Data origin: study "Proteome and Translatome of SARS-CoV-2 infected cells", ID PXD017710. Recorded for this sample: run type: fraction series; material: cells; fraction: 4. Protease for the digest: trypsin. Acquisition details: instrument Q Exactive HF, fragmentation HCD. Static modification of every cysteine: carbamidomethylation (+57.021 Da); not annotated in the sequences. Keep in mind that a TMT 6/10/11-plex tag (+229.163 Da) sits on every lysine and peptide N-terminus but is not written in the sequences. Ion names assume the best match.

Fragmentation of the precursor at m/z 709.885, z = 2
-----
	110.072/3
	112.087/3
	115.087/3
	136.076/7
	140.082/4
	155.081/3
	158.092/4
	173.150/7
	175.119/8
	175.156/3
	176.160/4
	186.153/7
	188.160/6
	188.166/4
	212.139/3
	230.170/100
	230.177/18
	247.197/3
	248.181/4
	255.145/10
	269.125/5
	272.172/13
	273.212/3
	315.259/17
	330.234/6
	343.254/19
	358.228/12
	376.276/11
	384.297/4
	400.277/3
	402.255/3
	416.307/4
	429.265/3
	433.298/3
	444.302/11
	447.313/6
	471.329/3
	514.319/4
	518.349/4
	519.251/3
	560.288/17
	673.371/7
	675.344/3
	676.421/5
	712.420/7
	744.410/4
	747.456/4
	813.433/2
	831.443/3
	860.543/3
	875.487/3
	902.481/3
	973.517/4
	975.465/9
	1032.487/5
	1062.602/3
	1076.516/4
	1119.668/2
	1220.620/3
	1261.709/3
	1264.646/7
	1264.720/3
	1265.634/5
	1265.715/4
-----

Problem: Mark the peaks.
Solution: {"y1 +R": 175.119, "y2 +P": 272.172, "y9": 975.465, "y10 +T": 1076.516, "b1 +I": 343.254, "b2 +T": 444.302, "b5 +PGN": 712.420, "b6 +Y": 875.487, "y1-NH3": 158.092, "y2-NH3": 255.145, "a1": 315.259, "a2": 416.307, "internal PGN": 269.125, "immonium R-NH3": 112.087, "immonium Y": 136.076, "whole tag": 230.170}

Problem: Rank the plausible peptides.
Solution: ITPGNYGNTPR [secure]

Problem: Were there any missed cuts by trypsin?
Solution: There are none.

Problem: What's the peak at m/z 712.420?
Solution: The ion b5 accounts for m/z 712.420: the first 5 residues (ITPGN), charge 1+.

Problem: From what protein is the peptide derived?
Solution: Terminal uridylyltransferase 7 (TUT7, Q5VYS8), residues 56 to 66.